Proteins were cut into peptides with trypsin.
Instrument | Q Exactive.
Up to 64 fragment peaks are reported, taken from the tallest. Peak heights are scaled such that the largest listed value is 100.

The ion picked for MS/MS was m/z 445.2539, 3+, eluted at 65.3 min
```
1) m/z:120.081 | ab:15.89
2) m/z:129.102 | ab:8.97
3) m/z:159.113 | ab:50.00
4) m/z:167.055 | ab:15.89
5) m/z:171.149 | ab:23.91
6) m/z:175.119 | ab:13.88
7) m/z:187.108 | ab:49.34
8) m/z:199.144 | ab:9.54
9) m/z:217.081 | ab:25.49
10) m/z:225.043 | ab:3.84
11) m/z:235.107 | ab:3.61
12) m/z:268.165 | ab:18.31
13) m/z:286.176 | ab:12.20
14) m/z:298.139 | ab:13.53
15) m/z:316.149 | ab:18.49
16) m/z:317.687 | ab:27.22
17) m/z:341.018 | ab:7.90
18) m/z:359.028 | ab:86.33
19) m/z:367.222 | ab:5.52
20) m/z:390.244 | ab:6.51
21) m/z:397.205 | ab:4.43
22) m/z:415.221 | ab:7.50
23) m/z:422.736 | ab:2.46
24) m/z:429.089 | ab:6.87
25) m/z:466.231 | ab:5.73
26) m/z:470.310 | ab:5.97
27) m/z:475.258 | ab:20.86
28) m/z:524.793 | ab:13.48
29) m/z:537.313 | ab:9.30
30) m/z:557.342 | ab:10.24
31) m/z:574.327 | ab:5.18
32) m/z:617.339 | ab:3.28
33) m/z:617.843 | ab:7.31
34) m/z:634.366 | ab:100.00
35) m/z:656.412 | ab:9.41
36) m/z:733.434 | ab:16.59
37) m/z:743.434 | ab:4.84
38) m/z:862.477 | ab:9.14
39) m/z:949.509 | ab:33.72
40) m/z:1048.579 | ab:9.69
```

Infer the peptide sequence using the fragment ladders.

Precursor record: m/z 445.2539 | charge 3+ | neutral mass 1332.740 Da.

From the C-terminus, the y series, with water plus one proton (19.018) as its origin:
y1 175.119: +156.101 = R
y3 390.244: +215.125 = a gap (could be K + S, in either order)
y4 537.313: +147.069 = F
y5 634.366: +97.053 = P
y6 733.434: +99.068 = V
y7 862.477: +129.043 = E
y8 949.509: +87.032 = S
y9 1048.579: +99.070 = V
Taking the last y ion from MH+ leaves 285.17 = a gap, not read here

For the b series, read from the N-terminus and start from a proton (1.007):
b2 187.108: +186.101 = a gap (could be S + V, in either order)
b3 286.176: +99.068 = V

These steps get as far as {186.101}VVSEVPF{215.125}R, leaving the gaps open.

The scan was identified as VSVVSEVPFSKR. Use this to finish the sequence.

- VS: calculated 186.100, observed 186.101
- SK: calculated 215.127, observed 215.125
The peptide's calculated mass is 1332.740 Da.

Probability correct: 99%
Labelled peaks: 120.08 = F immonium; 159.11 = a2; 171.15 = internal VV-CO; 175.12 = y1; 187.11 = b2; 199.14 = internal VV; 217.08 = internal SE; 235.11 = internal FS; 268.17 = b3-H2O; 286.18 = b3; 298.14 = internal VSE-H2O; 316.15 = internal VSE; 317.69 = y5(2+); 367.22 = y6(2+); 390.24 = y3; 415.22 = internal VVSE; 422.74 = y7-H2O(2+); 475.26 = y8(2+); 524.79 = y9(2+); 537.31 = y4; 574.33 = y10(2+); 617.34 = y5-NH3; 617.84 = y11(2+); 634.37 = y5; 733.43 = y6; 862.48 = y7; 949.51 = y8; 1048.58 = y9